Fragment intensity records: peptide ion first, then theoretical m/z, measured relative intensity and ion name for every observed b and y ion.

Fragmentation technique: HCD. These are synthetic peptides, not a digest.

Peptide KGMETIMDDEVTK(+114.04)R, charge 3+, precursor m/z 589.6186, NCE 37
175.119 = 28 [y1];
186.124 = 2 [b2];
259.656 = 3 [y3++];
309.190 = 1 [y4++];
317.164 = 6 [b3];
417.257 = 19 [y2];
446.207 = 12 [b4];
518.305 = 100 [y3];
547.254 = 28 [b5];
617.373 = 66 [y4];
660.339 = 47 [b6];
746.416 = 26 [y5];
791.379 = 8 [b7];
861.442 = 24 [y6];
906.406 = 10 [b8];
976.469 = 28 [y7];
1021.433 = 17 [b9];
1107.510 = 9 [y8];
1150.475 = 8 [b10]

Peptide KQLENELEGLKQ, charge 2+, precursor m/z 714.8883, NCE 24
147.076 = 42 [y1];
257.161 = 14 [b2];
275.171 = 55 [y2];
370.245 = 14 [b3];
445.277 = 26 [y4];
499.287 = 8 [b4];
574.320 = 15 [y5];
641.854 = 29 [b11++];
650.841 = 23 [y11++];
687.404 = 15 [y6];
742.373 = 9 [b6];
855.457 = 9 [b7];
930.489 = 14 [y8];
984.500 = 25 [b8];
1041.521 = 28 [b9];
1059.532 = 11 [y9];
1154.605 = 100 [b10];
1172.616 = 40 [y10];
1282.700 = 22 [b11];
1300.674 = 28 [y11]

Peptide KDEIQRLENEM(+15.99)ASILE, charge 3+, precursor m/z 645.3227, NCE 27
148.060 = 100 [y1];
244.129 = 3 [b2];
261.145 = 93 [y2];
373.172 = 1 [b3];
374.229 = 2 [y3];
506.775 = 3 [b8++];
563.796 = 2 [b9++];
614.314 = 2 [b5];
628.318 = 10 [b10++];
701.835 = 15 [b11++];
724.856 = 1 [y12++];
737.354 = 32 [b12++];
780.870 = 79 [b13++];
837.412 = 95 [b14++];
883.500 = 2 [b7];
893.954 = 33 [b15++];
1012.542 = 3 [b8]

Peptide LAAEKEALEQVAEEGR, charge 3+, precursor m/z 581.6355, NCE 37
175.119 = 9 [y1];
185.128 = 33 [b2];
232.140 = 30 [y2];
256.166 = 6 [b3];
281.135 = 1 [y5++];
361.183 = 28 [y3];
385.208 = 5 [b4];
478.258 = 2 [b9++];
490.226 = 29 [y4];
513.303 = 3 [b5];
561.263 = 100 [y5];
642.346 = 12 [b6];
660.331 = 41 [y6];
679.849 = 3 [y12++];
713.383 = 14 [b7];
788.390 = 18 [y7];
826.467 = 7 [b8];
917.432 = 10 [y8];
955.509 = 6 [b9];
1030.516 = 6 [y9];
1083.568 = 4 [b10];
1101.553 = 8 [y10];
1230.596 = 6 [y11]

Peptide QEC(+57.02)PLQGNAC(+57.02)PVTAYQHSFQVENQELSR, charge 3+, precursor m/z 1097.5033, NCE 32
175.119 = 26 [y1];
258.108 = 26 [b2];
262.151 = 23 [y2];
375.235 = 22 [y3];
418.139 = 65 [b3];
504.278 = 21 [y4];
628.276 = 18 [b5];
737.358 = 22 [y12++];
746.379 = 38 [y6];
875.422 = 47 [y7];
968.961 = 18 [y16++];
974.490 = 41 [y8];
1067.022 = 50 [y18++];
1102.549 = 33 [y9];
1249.617 = 46 [y10];
1268.088 = 26 [y22++];
1336.649 = 100 [y11];
1473.708 = 63 [y12];
1835.867 = 18 [y15]

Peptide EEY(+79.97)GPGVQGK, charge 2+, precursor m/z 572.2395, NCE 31
147.113 = 13 [y1];
204.134 = 96 [y2];
259.092 = 17 [b2];
293.171 = 18 [y6++];
321.682 = 4 [y7++];
332.193 = 96 [y3];
431.261 = 21 [y4];
443.197 = 5 [y8++];
488.283 = 28 [y5];
502.122 = 5 [b3];
507.718 = 3 [y9++];
559.144 = 1 [b4];
585.336 = 100 [y6];
642.357 = 99 [y7];
713.218 = 1 [b6];
812.286 = 4 [b7];
885.387 = 60 [y8];
1014.429 = 1 [y9]

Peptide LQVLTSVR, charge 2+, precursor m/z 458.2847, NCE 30
175.119 = 7 [y1];
242.150 = 51 [b2];
274.187 = 2 [y2];
341.218 = 11 [b3];
361.219 = 5 [y3];
462.267 = 19 [y4];
575.351 = 44 [y5];
674.420 = 100 [y6];
802.478 = 8 [y7]

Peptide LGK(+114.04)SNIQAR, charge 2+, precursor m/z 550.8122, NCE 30
171.113 = 55 [b2];
175.119 = 29 [y1];
246.156 = 21 [y2];
374.215 = 21 [y3];
413.251 = 37 [b3];
465.759 = 51 [y7++];
487.299 = 21 [y4];
494.270 = 50 [y8++];
601.342 = 81 [y5];
688.374 = 100 [y6];
727.410 = 7 [b6];
926.505 = 9 [b8];
987.533 = 22 [y8]